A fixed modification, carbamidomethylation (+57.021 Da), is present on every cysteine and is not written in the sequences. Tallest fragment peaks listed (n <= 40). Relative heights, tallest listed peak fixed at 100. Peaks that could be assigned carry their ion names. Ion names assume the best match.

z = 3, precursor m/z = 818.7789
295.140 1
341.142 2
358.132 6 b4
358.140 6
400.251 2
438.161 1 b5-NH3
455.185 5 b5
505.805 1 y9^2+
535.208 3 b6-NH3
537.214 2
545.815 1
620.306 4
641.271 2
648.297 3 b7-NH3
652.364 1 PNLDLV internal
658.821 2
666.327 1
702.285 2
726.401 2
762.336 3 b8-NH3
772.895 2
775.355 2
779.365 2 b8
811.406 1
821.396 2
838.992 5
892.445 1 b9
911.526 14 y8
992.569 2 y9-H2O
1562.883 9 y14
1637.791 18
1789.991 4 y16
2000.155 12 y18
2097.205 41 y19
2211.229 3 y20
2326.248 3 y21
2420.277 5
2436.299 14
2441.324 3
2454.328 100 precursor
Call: GADNPPLNLPNLDLVPNTKPVQK
How sure: strong, 90%
Mods: none
Monoisotopic mass: 2453.3278 Da
Mass error: -5.3 ppm
Bond coverage: 9 of 22
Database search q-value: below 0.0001

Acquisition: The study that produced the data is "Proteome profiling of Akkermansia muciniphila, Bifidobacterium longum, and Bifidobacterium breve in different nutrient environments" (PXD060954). This one is from Akkermansia muciniphila ATCC BAA-835. Sample conditions: strain: ATCC BAA-835; treatment: monoculture; medium: BHI base medium; material: cell pellet; time: 24 h. The enzyme used for digestion was trypsin. Instrument used: timsTOF Pro.